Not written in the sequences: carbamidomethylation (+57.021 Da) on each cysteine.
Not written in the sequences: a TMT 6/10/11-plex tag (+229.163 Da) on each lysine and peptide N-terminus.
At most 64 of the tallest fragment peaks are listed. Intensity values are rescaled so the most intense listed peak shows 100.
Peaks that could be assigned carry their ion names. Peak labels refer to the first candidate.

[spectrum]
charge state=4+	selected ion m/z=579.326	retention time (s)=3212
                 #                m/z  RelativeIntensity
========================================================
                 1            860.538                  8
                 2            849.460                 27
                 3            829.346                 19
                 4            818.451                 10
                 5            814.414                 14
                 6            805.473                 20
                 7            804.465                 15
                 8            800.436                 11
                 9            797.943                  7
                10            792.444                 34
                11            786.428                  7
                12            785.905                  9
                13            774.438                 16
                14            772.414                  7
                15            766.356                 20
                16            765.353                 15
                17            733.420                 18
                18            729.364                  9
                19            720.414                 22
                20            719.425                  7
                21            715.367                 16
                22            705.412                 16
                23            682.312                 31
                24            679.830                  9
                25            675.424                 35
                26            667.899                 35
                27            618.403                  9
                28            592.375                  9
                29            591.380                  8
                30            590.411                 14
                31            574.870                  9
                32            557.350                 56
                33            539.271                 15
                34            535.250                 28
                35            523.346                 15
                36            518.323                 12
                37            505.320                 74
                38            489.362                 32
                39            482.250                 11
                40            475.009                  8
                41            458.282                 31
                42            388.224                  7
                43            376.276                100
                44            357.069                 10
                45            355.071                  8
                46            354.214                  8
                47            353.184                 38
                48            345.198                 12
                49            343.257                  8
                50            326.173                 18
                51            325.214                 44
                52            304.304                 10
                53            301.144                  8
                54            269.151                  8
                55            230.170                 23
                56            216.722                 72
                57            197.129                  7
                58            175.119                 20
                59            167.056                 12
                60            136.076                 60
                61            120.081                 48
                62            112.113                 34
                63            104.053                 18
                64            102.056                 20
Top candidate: none found
Measured neutral mass: 2313.275 Da

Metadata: The sample was obtained from Rattus norvegicus. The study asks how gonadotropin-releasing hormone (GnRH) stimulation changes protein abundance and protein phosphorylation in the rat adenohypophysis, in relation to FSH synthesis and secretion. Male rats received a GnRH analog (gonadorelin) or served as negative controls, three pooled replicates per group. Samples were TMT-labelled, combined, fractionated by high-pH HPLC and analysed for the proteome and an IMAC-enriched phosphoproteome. Sample conditions: material: adenohypophysis; multiplexed conditions: negative control and GnRH (gonadorelin) treated. Digestion enzyme: trypsin. The measurements used Q Exactive HF as the mass spectrometer and HCD for fragmentation.